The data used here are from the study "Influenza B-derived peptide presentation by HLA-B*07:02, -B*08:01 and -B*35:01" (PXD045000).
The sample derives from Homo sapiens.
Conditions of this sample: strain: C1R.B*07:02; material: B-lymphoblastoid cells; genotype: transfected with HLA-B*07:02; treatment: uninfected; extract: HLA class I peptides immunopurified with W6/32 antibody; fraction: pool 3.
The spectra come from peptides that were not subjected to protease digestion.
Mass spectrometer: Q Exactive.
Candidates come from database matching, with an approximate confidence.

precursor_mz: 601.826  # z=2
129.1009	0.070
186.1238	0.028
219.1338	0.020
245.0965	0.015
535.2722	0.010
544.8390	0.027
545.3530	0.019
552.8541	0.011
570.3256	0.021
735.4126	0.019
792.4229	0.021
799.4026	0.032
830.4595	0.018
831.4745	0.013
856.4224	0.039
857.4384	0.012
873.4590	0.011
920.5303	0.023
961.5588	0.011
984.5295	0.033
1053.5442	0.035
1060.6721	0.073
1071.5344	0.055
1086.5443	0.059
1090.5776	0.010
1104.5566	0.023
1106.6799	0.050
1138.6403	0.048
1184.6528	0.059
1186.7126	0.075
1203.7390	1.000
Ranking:
1. KPM(ox)PLSEGKSI (90%)
PTMs: oxidation on M3
Formula: C52H91N13O17S
Calculated mass: 1201.6377 Da
Intensity explained: 10%
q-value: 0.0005
Protein: Bcl-2-like protein 13 (BCL2L13, Q9BXK5)
Position in protein: 450-460
Species: Homo sapiens
Order not shown by the fragments: K1-M3, P4-E7, S10-I11
Ions assigned:
y2 219.1338
y8 830.4595
b7 799.4026
b8 856.4224
b9 984.5295
b8-CH4SO 792.4229
b10-H2O 1053.5442